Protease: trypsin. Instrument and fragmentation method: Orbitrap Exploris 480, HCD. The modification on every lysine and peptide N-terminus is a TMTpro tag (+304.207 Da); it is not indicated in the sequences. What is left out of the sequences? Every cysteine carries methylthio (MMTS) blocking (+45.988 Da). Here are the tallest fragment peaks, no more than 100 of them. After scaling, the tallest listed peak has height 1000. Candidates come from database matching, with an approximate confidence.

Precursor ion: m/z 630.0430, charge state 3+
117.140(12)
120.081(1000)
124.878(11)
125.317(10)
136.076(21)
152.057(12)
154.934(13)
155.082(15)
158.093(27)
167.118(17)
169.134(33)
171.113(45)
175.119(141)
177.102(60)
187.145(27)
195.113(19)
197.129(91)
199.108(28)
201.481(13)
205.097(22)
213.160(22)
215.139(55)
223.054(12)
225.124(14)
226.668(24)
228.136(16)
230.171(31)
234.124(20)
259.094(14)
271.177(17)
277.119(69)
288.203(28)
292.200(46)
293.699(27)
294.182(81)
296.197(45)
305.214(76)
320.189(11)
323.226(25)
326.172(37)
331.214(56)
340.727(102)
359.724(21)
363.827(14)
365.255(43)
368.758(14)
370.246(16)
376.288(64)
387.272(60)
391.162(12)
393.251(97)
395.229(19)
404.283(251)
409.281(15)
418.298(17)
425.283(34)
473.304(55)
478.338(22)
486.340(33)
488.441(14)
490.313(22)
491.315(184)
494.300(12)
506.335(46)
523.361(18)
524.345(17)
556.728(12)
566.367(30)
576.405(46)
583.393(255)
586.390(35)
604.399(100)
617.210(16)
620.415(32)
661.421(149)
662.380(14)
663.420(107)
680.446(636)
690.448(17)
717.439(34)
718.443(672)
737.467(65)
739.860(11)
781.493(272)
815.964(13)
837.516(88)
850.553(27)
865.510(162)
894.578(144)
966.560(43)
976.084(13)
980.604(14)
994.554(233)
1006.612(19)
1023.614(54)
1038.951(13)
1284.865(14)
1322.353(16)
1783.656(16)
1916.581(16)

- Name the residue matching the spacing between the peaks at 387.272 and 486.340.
  Observed 99.068, residue mass 99.068, matched to valine (V).

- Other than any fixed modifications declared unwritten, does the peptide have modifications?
  The answer is no.

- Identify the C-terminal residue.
  Arginine (R)

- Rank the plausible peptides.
  VSLGGFEITPPVVLR (prob. 0.99)

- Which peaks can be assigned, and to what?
  120.081 = Imm-F, 718.443 = b5, 680.446 = y6, 781.493 = y7, 583.393 = y5, 404.283 = b1, 994.554 = b7, 491.315 = b2, 865.510 = b6, 661.421 = b4, 894.578 = y8, 175.119 = y1, 663.420 = y6-NH3, 340.727 = y6^2+, 604.399 = b3, 393.251 = internal PPVV, 197.129 = internal PV, 837.516 = a6, 294.182 = internal PPV, 305.214 = tag ion, 277.119 = internal FE, 376.288 = a1, 387.272 = y3, 177.102 = internal GF-CO, 215.139 = internal IT, 473.304 = b2-H2O, 1023.614 = y9, 292.200 = y5^2+, 506.335 = internal PPVVL, 576.405 = a3, 296.197 = internal PVV, 171.113 = internal LG, 966.560 = a7, 586.390 = b3-H2O, 486.340 = y4, 169.134 = internal PV-CO, 566.367 = y5-NH3, 199.108 = internal TP, 288.203 = y2, 187.145 = internal IT-CO, 158.093 = y1-NH3, 213.160 = internal VL, 205.097 = internal GF, 395.229 = internal TPPV, 195.113 = internal PP, 167.118 = internal PP-CO, 690.448 = a5, 271.177 = y2-NH3, 370.246 = y3-NH3, 228.136 = internal LGG, 409.281 = internal PVVL, 391.162 = internal GGFE